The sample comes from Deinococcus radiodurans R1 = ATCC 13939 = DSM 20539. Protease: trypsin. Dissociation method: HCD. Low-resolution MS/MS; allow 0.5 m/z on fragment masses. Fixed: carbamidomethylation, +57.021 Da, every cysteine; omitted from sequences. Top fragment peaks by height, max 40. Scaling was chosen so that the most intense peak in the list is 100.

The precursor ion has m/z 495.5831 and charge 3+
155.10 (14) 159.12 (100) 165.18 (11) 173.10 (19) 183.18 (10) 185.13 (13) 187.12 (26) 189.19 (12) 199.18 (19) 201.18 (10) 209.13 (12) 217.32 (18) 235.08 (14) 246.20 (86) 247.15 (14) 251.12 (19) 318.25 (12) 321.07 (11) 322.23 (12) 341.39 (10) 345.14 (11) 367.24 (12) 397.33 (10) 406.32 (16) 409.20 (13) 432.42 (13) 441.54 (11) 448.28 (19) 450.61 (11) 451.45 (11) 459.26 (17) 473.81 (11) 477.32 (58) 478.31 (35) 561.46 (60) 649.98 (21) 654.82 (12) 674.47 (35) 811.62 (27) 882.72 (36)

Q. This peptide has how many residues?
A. 14 amino acid residues.

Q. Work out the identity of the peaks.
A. 246.20 (y2) | 448.28 (y4) | 561.46 (y5) | 882.72 (y8) | 649.98 (y12++) | 187.12 (b2) | 159.12 (a2) | 397.33 (b8-H2O++ or y7-H2O++) | 406.32 (y7++ or b8++) | 674.47 (y6 or b7) | 811.62 (y7 or b8)

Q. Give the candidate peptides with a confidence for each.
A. DATDTVAHLLSDAR
Estimated probability: 0.99

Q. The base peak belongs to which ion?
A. The annotation at m/z 159.12 is a2, which stands for the first 2 residues (DA), charge 1+, minus CO.

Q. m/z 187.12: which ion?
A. Peak m/z 187.12 -> b2: the first 2 residues (DA), charge 1+.